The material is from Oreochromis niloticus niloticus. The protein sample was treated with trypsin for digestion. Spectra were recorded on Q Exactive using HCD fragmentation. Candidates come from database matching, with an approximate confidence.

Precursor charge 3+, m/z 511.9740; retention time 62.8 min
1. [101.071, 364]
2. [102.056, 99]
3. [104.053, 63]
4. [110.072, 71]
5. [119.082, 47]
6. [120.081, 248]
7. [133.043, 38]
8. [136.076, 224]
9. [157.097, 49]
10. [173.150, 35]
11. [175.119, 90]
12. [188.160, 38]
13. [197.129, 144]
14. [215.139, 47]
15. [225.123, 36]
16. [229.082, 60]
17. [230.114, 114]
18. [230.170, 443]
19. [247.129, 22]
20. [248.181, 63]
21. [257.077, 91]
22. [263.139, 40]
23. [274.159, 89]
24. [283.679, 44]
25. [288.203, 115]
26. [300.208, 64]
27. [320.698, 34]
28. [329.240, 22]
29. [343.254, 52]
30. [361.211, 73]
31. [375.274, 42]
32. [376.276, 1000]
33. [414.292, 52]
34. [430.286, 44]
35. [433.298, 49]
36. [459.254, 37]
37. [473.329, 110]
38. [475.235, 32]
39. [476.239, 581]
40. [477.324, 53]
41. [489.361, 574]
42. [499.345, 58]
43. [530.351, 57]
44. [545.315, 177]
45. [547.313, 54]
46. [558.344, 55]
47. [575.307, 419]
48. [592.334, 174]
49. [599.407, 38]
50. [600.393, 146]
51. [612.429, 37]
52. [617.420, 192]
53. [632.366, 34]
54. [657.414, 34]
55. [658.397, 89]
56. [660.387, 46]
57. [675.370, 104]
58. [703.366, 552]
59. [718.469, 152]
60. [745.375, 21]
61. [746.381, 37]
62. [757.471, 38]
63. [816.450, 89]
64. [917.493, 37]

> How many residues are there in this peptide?
Residues: 9.

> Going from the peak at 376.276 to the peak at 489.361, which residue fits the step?
Observed 113.085, residue mass 113.084, matched to leucine or isoleucine (L/I).

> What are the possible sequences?
[TMT6plex]-MDVQLTQLK[TMT6plex] (prob. 99%)

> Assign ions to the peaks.
mz,ion
101.07,immonium Q
104.05,immonium M
197.13,internal-LT-H2O
215.14,internal-LT
230.11,internal-TQ
230.17,whole tag
361.21,b(1)
376.28,y(1)
476.24,b(2)
489.36,y(2)
547.31,a(3)
575.31,b(3)
599.41,y(3)-H2O
600.39,y(3)-NH3
617.42,y(3)
675.37,a(4)
703.37,b(4)
718.47,y(4)
816.45,b(5)
917.49,b(6)

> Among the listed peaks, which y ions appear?
y1, y2, y3 and y4.

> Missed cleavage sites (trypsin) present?
No, none.